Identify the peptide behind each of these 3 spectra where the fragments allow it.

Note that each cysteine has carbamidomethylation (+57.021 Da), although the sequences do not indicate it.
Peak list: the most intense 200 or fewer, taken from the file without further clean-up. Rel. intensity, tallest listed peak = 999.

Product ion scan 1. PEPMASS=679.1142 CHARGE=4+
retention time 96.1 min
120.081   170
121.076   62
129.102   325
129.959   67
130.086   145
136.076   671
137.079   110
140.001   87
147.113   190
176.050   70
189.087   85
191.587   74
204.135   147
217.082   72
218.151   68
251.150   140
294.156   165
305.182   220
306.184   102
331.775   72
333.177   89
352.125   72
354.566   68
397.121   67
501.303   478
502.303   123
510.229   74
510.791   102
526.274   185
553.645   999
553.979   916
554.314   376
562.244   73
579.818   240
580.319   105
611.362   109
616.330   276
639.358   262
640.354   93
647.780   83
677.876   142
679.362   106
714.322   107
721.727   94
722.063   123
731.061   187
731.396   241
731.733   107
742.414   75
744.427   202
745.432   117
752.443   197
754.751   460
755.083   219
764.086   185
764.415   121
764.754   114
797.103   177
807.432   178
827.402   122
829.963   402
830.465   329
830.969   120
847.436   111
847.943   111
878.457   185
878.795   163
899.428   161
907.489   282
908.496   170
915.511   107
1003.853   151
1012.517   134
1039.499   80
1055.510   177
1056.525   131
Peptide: [+43.0058]-IHTDFGIIDPRSGQILYKDPVTGK
Estimated confidence: favoured
Measured neutral mass: 2712.428 Da
Ion assignments: 147.113: y1, 204.135: y2, 305.182: y3, 501.303: y5, 616.330: y6, 744.427: y7, 907.489: y8, 510.791: y9++, 829.963: y15++, 553.645: y15+++, 807.432: y22+++, 294.156: b2, 510.229: b4, 714.322: b6, 827.402: b7, 1055.510: b9, 847.436: b15++, 130.086: y1-NH3, 129.102: a1, 189.087: internal-TD-CO, 217.082: internal-TD, 526.274: internal-PRSGQ, 639.358: internal-PRSGQI, 120.081: imm(F), 136.076: imm(Y), 137.079: imm(Y) isotope, 306.184: y3 isotope, 502.303: y5 isotope, 553.979: y15+++ isotope, 554.314: y15+++ 2nd isotope, 745.432: y7 isotope, 830.465: y15++ isotope, 830.969: y15++ 2nd isotope, 847.943: b15++ isotope, 908.496: y8 isotope

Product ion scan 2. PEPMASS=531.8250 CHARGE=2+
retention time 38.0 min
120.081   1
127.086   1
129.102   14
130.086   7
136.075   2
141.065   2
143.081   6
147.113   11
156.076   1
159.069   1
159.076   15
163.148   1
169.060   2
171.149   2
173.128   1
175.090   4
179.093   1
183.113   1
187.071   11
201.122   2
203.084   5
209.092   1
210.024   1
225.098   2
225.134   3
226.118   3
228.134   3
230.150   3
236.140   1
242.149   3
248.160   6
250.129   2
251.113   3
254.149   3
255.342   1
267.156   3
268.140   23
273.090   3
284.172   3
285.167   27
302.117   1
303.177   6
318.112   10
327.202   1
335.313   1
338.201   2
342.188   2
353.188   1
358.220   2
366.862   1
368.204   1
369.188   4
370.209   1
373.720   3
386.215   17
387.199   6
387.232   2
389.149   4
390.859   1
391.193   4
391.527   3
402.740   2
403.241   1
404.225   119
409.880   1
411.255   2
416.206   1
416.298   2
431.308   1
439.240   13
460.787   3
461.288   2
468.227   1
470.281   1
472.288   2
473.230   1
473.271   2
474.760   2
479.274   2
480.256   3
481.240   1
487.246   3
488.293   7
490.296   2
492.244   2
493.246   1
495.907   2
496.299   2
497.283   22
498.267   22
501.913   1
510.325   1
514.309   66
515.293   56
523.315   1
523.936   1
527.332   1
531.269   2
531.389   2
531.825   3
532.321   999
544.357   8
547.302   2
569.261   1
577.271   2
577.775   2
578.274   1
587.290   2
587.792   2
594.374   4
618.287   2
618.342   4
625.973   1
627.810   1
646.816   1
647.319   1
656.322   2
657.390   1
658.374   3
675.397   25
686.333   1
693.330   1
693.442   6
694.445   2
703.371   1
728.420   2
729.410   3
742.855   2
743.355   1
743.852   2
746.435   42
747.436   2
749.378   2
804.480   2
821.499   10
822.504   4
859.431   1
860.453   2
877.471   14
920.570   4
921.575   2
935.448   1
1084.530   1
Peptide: [+43.0058]-VVQVYRKK
Estimated confidence: uncertain
Measured neutral mass: 1061.635 Da
Ion assignments: 147.113: y1, 431.308: y3, 594.374: y4, 693.442: y5, 821.499: y6, 411.255: y6++, 920.570: y7, 460.787: y7++, 143.081: b1, 242.149: b2, 370.209: b3, 129.102: y1-H2O, 130.086: y1-NH3, 804.480: y6-NH3, 402.740: y6-NH3++, 386.215: b6-NH3++, 523.315: prec-NH3++, 531.825: prec++, 136.075: imm(Y), 403.241: y6-NH3++ isotope, 461.288: y7++ isotope, 694.445: y5 isotope, 822.504: y6 isotope, 921.575: y7 isotope

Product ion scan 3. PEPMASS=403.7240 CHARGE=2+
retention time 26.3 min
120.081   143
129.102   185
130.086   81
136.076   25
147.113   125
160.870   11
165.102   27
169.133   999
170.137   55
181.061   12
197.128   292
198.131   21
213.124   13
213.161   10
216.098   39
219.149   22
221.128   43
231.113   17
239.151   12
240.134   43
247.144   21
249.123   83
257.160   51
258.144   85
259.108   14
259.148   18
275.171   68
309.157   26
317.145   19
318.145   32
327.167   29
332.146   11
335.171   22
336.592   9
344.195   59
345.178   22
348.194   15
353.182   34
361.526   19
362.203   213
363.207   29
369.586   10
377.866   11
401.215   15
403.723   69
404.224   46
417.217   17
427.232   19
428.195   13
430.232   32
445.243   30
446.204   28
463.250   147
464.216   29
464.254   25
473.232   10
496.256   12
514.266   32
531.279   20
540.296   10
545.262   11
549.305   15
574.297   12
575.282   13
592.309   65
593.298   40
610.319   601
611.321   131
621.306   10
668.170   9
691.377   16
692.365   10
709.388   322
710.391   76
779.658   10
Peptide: PVFTSQK
Estimated confidence: secure
Precursor error: +0.1 ppm
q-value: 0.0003
Protein match: Protein PRRC2C-like (LOC113493000, A0A7E5VE28)
Measured neutral mass: 805.433 Da
Ion assignments: 147.113: y1, 275.171: y2, 362.203: y3, 463.250: y4, 610.319: y5, 709.388: y6, 197.128: b2, 344.195: b3, 445.243: b4, 129.102: y1-H2O, 130.086: y1-NH3, 257.160: y2-H2O, 258.144: y2-NH3, 345.178: y3-NH3, 592.309: y5-H2O, 593.298: y5-NH3, 691.377: y6-H2O, 692.365: y6-NH3, 427.232: b4-H2O, 514.266: b5-H2O, 169.133: a2, 403.723: prec++, 216.098: internal-SQ, 219.149: internal-VF-CO, 221.128: internal-FT-CO, 231.113: internal-FT-H2O, 247.144: internal-VF, 249.123: internal-FT, 317.145: internal-TSQ, 348.194: internal-VFT, 464.216: internal-FTSQ, 120.081: imm(F), 170.137: a2 isotope, 198.131: b2 isotope, 259.148: y2-NH3 isotope, 363.207: y3 isotope, 404.224: prec++ isotope, 464.254: y4 isotope, 611.321: y5 isotope, 710.391: y6 isotope

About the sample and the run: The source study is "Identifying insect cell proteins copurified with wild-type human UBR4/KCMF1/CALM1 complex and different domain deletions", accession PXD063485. The sample under study is from Trichoplusia ni. The sample: strain: High Five cells; material: purified recombinant human UBR4/KCMF1/CALM1 complex with copurified insect proteins; extract: HisTrap affinity and size-exclusion purification. Digestion: trypsin. Spectra were acquired by HCD fragmentation; the instrument was Orbitrap Exploris 480.